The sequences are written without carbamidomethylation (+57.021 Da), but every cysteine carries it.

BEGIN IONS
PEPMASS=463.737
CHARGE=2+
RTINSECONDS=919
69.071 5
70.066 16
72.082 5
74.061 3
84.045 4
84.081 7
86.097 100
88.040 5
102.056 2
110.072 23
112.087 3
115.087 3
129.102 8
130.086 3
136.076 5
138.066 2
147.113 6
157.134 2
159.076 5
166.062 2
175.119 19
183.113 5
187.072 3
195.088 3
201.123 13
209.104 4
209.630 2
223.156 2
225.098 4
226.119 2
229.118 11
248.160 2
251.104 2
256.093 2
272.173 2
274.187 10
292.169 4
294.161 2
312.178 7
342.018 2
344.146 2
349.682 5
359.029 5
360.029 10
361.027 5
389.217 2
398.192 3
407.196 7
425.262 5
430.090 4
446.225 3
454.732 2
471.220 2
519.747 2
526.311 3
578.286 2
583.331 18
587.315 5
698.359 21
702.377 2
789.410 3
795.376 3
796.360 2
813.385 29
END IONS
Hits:
  LDDGTIHR (0.50)
  IDDGTIHR (0.50)
Mass alone cannot separate the I and L versions.
Observed mass: 925.459 Da
Peak annotations for the leading candidate: {"74.061": "imm T", "86.097": "imm L/I", "88.040": "imm D", "110.072": "imm H", "112.087": "imm R-NH3", "159.076": "internal-GT", "175.119": "y1", "201.123": "a2", "229.118": "b2", "292.169": "y5^2+", "312.178": "y2", "344.146": "b3", "349.682": "y6^2+", "398.192": "y7-H2O^2+", "407.196": "y7^2+", "425.262": "y3", "454.732": "precursor-H2O^2+", "526.311": "y4", "583.331": "y5", "698.359": "y6", "795.376": "y7-H2O", "796.360": "y7-NH3", "813.385": "y7"}

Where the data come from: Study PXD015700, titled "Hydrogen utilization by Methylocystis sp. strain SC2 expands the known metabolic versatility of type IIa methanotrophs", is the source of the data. Taxon: Methylocystis hydrogenophila. Digestion enzyme: trypsin. The experiment used Q Exactive as its mass spectrometer.